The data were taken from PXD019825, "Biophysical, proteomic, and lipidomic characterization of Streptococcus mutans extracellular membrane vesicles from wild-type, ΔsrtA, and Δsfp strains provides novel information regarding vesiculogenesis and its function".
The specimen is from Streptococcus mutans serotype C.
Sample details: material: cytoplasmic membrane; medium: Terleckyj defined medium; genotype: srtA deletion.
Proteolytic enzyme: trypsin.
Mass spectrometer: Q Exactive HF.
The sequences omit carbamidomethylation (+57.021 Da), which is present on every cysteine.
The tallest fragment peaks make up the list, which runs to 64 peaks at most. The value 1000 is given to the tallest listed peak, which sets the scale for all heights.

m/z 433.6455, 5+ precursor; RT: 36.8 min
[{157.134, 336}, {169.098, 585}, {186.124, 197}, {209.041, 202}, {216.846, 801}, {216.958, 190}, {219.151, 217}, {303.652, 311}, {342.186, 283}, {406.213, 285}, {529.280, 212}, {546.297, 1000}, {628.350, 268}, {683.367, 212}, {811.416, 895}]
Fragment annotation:
y_5	546.297
y_6 +H	683.367
y_6^2	342.186
y_8 +GA	811.416
y_8^2	406.213
y_10^2 +FV	529.280
y_18^3	628.350
a_2	157.134
int. AP	169.098
int. GK	186.124
Best hit: IAPALKDGKNVFVGAHGNSIR
Confidence: good, 90%
Modifications: none
Chemical formula: C96H158N30O27
Calculated mass: 2163.1913 Da
Precursor error: -0.1 ppm
Bond coverage: 5 of 20
Observed mass: 2163.191 Da
Residues the ladder does not order: I1-P3, A4-V11, F12-V13, G14-A15, G17-R21